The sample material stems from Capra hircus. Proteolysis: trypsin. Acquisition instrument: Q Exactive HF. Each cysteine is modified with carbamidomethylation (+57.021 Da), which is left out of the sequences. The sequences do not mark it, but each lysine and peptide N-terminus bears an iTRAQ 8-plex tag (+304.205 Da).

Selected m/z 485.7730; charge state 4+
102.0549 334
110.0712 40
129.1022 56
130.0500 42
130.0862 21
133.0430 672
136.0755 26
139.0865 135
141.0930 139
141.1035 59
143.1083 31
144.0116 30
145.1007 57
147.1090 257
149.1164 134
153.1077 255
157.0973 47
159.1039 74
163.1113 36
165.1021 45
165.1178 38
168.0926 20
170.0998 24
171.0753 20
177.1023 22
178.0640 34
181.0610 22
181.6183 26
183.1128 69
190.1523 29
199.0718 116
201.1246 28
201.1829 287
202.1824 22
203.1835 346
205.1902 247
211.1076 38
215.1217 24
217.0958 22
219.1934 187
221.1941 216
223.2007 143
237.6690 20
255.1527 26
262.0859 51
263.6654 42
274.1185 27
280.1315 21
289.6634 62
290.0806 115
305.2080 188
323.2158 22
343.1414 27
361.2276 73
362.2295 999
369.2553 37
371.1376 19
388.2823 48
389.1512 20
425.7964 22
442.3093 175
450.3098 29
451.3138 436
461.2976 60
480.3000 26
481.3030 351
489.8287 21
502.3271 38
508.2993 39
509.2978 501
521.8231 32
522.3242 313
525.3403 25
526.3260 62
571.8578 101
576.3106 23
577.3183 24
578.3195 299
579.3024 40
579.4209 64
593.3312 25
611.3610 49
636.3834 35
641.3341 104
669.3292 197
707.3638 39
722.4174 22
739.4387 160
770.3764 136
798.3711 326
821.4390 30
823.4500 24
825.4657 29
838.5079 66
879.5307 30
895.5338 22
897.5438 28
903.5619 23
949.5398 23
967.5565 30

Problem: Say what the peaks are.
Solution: 451.3138 (y1 +K), 442.3093 (y2^2+ +K), 522.3242 (y3^2+ +C), 571.8578 (y4^2+ +V), 636.3834 (y5^2+ +E), 362.2295 (b1 +G), 509.2978 (b2 +F), 669.3292 (b3 +C), 798.3711 (b4 +E), 481.3030 (a2), 641.3341 (a3), 770.3764 (a4), 821.4390 (int(EVCK)), 102.0549 (E immonium), 133.0430 (C(cam) immonium), 305.2080 (intact tag)

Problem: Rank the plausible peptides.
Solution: GFCEVCKK
Probability correct: 99%

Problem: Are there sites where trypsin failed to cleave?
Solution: missed=1; after K7.

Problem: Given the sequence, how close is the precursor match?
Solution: Compared with the calculated m/z (485.7770), the error amounts to -8.2 ppm.

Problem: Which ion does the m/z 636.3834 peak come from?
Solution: The peak at m/z 636.3834 belongs to y5^2+, i.e. the last 5 residues (EVCKK), charge 2+.

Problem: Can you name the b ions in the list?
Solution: b1, b2, b3 and b4.